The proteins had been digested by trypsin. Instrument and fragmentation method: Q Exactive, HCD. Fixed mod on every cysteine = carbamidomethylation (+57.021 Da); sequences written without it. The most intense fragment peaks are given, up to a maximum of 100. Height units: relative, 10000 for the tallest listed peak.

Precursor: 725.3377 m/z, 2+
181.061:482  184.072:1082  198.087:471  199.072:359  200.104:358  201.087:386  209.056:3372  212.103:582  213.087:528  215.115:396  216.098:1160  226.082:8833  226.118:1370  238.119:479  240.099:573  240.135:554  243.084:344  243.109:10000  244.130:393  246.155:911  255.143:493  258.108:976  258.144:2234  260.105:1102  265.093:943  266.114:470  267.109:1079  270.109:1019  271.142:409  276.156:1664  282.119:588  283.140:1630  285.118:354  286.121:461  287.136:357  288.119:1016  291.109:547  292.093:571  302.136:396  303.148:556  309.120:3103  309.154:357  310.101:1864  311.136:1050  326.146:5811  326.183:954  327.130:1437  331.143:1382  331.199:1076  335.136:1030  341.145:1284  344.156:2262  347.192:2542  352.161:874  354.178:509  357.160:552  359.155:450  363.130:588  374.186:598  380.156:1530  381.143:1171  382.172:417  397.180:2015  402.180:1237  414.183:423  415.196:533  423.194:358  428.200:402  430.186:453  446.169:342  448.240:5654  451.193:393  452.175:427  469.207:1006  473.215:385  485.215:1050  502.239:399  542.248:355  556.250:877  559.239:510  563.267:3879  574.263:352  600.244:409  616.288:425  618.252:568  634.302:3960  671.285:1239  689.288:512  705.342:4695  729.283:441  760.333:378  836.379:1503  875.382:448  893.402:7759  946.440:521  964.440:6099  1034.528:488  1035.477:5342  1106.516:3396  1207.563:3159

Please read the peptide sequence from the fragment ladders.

Neutral mass 1448.661 Da (precursor m/z 725.3377, 2+).

y series | from C-terminus | start H2O + H+ (19.018):
y2 276.156: +257.138 = a gap that fits E + K, or R + T (order open)
y3 347.192: +71.036 = A
y4 448.240: +101.048 = T
y5 563.267: +115.027 = D
y6 634.302: +71.035 = A
y7 705.342: +71.040 = A
y8 836.379: +131.037 = M
y9 893.402: +57.023 = G
y10 964.440: +71.038 = A
y11 1035.477: +71.037 = A
y12 1106.516: +71.039 = A
y13 1207.563: +101.047 = T
Delta mass, final y ion to intact peptide (MH+): 242.11 = a gap that fits N + Q (order open)

Reading from the N-terminal end, the b series starts at a proton (1.007):
b2 243.109: +242.102 = a gap that fits N + Q (order open)
b3 344.156: +101.047 = T
b4 415.196: +71.040 = A

These steps get as far as [242.102 Da]TAAAGMAADTA[257.138 Da], leaving the gaps open.

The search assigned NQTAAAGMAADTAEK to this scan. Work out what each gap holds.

Gap 242.102 -> NQ (242.102)
Gap 257.138 -> EK (257.138)
Total: 1448.657 Da calculated, 1448.661 Da from the precursor.

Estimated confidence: 0.99
Annotated peaks: internal-AAG at 200.10, internal-AE at 201.09, a2 at 215.12, b2-NH3 at 226.08, internal-TAA-H2O at 226.12, b2 at 243.11, internal-TAA at 244.13, internal-AAD at 258.11, y2-H2O at 258.14, internal-AGM at 260.11, internal-ADT-H2O at 270.11, internal-AAAG at 271.14, y2 at 276.16, internal-ADT at 288.12, internal-TAE at 302.14, b3-H2O at 326.15, b3-NH3 at 327.13, internal-AAGM at 331.14, b3 at 344.16, y3 at 347.19, internal-AADT at 359.16, b4-H2O at 397.18, b4 at 415.20, y4 at 448.24, b5-NH3 at 469.21, y5 at 563.27, y6-H2O at 616.29, y6 at 634.30, y7 at 705.34, y8 at 836.38, y9 at 893.40, y10 at 964.44, y11 at 1035.48, y12 at 1106.52, y13 at 1207.56